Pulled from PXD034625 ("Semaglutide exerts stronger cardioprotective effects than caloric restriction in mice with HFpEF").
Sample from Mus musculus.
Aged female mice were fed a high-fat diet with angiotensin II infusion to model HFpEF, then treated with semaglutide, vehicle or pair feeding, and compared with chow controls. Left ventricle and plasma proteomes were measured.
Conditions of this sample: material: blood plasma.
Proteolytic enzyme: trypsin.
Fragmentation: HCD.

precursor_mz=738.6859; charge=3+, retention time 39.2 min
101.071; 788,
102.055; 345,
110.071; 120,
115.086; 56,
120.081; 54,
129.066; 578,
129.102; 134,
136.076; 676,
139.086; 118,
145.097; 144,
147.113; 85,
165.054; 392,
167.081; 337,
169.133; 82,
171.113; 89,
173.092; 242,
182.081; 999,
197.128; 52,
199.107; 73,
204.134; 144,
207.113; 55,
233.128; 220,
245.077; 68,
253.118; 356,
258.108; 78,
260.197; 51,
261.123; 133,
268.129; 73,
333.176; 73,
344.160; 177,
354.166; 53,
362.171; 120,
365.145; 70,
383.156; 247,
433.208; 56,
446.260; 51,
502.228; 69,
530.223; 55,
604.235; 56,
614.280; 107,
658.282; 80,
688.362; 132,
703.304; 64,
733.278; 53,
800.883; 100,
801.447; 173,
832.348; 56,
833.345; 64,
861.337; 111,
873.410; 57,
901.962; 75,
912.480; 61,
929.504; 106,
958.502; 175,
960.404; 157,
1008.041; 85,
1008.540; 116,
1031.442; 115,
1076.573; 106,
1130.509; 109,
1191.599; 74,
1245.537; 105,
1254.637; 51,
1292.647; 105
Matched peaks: y1 at 182.08; y2 at 253.12; y3 at 354.17; y5 at 614.28; y11 at 1254.64; b2 at 129.07; b3 at 258.11; b8 at 861.34; b9 at 960.40; b10 at 1031.44; b11 at 1130.51; b12 at 1245.54; b15 2+ at 800.88; a2 at 101.07; a8 at 833.35; internal TA-CO at 145.10; internal VA at 171.11; internal TA at 173.09; internal PY-CO at 233.13; internal ED at 245.08; internal PY at 261.12; internal PYT-H2O at 344.16; internal PYT at 362.17; internal PYTA at 433.21; imm E at 102.06; imm H at 110.07; imm Y at 136.08
Possible peptides:
- GAEDSTYHVAVDKLNPYTAY - 99%
Modifications: none
Molecular formula: C99H144N24O34
Monoisotopic mass: 2213.0277 Da
Precursor mass error: +3.7 ppm
Share of listed intensity explained: 62%
Protein match: Leukemia inhibitory factor receptor (Lifr, P42703)
Position in protein: 481-500
Species: Mus musculus
Precursor neutral mass: 2213.036 Da
Residues the ladder does not order: G1-A2, D4-H8, K13-N15, P16-Y17